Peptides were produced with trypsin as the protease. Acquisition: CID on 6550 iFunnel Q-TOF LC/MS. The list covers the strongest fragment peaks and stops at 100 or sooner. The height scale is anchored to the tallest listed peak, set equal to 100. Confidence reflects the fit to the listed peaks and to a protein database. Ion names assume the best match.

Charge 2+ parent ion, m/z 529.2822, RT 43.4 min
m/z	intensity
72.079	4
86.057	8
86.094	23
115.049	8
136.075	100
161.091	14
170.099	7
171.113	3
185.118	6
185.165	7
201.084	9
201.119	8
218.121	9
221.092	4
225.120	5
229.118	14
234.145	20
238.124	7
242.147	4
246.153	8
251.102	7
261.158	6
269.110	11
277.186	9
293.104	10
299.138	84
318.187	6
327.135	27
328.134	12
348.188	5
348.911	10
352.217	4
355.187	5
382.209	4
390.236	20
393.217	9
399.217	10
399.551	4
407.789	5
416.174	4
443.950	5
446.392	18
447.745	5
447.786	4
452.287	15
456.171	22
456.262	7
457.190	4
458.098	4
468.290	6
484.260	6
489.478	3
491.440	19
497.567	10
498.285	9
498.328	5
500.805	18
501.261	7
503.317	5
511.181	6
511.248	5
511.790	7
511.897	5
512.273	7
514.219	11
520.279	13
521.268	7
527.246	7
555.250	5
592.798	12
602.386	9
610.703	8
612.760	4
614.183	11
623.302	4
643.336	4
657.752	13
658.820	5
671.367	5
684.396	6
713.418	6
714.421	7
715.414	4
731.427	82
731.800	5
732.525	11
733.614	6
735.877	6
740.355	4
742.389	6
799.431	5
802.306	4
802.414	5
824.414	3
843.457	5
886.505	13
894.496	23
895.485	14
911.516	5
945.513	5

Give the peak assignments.
234.145  y2
390.236  y4
503.317  y5
602.386  y6
731.427  y7
894.496  y8
447.745  y8++
327.135  b2
456.171  b3
555.250  b4
824.414  b7
713.418  y7-H2O
299.138  a2
527.246  a4
520.279  precursor-H2O++
171.113  LG internal
229.118  EV internal
72.079  immonium V
86.094  immonium L/I
136.075  immonium Y

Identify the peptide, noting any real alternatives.
YYEVLGVSK
Probability: 99%

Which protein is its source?
DnaJ-like protein (L484_021811, W9QHL5, Morus notabilis), residues 15 to 23 (not unique: other genes encoding it, 1).

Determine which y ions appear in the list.
y2, y4, y5, y6, y7 and y8.

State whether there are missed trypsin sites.
Zero missed sites.